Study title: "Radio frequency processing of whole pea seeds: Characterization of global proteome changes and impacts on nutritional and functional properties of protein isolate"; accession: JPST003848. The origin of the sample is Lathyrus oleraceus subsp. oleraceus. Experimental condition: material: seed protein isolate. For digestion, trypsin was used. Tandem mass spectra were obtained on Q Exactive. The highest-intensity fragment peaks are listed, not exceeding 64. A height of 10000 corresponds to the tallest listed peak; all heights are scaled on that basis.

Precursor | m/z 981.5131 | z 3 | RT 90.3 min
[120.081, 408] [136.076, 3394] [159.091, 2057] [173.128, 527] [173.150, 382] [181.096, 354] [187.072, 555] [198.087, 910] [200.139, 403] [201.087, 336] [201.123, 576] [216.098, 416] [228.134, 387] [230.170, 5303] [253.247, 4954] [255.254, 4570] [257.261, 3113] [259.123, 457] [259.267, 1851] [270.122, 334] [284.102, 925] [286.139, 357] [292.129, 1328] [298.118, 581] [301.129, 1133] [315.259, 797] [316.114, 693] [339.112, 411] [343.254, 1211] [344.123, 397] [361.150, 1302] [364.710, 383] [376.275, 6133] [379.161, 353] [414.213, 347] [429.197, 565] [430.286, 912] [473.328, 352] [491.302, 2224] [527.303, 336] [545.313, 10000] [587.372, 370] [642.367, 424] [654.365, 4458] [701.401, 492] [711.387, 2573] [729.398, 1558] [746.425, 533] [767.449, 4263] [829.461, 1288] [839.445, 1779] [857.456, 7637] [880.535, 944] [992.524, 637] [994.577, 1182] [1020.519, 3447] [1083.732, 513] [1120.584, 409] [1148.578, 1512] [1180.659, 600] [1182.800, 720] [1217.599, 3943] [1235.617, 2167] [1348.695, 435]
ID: [TMT6plex]-LSDPSQYQSIVDAEWNIIYDK[TMT6plex]
Assignment confidence: 0.99
Chemical formula: C128[13C]8H206N28[15N]2O42
Precursor error: +2.0 ppm
Explained intensity: 79%
From protein: T-complex protein 1 subunit eta (KIW84_020727, A0A9D4YAC2)
Order not shown by the fragments: V11-E14
Peak annotations: 545.313 b3, 857.456 b6, 376.275 y1, 230.170 cleaved tag, 654.365 y3, 767.449 y4, 1217.599 b9-18, 1020.519 b7, 136.076 imm(Y), 711.387 b5-18, 491.302 y2, 1235.617 b9, 159.091 imm(W), 839.445 b6-18, 729.398 b5, 1148.578 b8, 292.129 int(QY), 361.150 int(SQY-18), 829.461 a6, 343.254 b1, 994.577 y6, 301.129 int(WN), 880.535 y5, 430.286 b2, 198.087 int(SQ-18), 315.259 a1, 316.114 int(DAE), 992.524 a7, 1180.659 y7, 201.123 int(SI), 187.072 int(DA), 173.128 int(SI-28), 701.401 a5, 1348.695 b10, 642.367 b4, 216.098 int(SQ), 1120.584 a8, 200.139 int(NI-28), 228.134 int(NI), 286.139 int(VDA), 379.161 int(SQY), 414.213 int(WNI), 201.087 int(AE), 527.303 b3-18